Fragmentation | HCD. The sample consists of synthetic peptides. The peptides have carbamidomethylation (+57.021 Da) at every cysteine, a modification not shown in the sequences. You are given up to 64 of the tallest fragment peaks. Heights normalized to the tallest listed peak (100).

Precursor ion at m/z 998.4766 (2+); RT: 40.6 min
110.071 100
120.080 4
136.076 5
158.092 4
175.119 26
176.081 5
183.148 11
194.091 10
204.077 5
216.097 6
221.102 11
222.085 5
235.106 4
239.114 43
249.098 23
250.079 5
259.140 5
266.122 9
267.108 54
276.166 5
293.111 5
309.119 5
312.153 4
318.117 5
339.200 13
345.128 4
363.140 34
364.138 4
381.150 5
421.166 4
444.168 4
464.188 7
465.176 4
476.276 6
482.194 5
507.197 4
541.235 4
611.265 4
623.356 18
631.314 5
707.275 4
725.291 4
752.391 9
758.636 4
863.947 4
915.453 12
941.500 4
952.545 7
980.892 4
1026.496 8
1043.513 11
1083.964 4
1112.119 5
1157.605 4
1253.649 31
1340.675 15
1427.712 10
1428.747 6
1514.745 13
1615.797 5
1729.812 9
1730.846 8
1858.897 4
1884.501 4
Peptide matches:
1. HENTSSSPIQYEFSLTR - 99%
PTMs: none
Formula: C86H130N24O31
Error: +2.6 ppm
Share of listed intensity explained: 68%
Bonds covered: 11 of 16
Measured neutral mass: 1994.939 Da
Annotation:
| m/z | ion |
|---|---|
| 175.119 | y1 |
| 276.166 | y2 |
| 752.391 | y6 |
| 915.453 | y7 |
| 1043.513 | y8 |
| 1253.649 | y10 |
| 1340.675 | y11 |
| 1427.712 | y12 |
| 1514.745 | y13 |
| 1615.797 | y14 |
| 267.108 | b2 |
| 381.150 | b3 |
| 482.194 | b4 |
| 158.092 | y1-NH3 |
| 259.140 | y2-NH3 |
| 249.098 | b2-H2O |
| 363.140 | b3-H2O |
| 464.188 | b4-H2O |
| 465.176 | b4-NH3 |
| 239.114 | a2 |
| 216.097 | int(NT) |
| 235.106 | int(FS) |
| 293.111 | int(YE) |
| 339.200 | int(PIQ) |
| 110.071 | imm H |
| 120.080 | imm F |
| 136.076 | imm Y |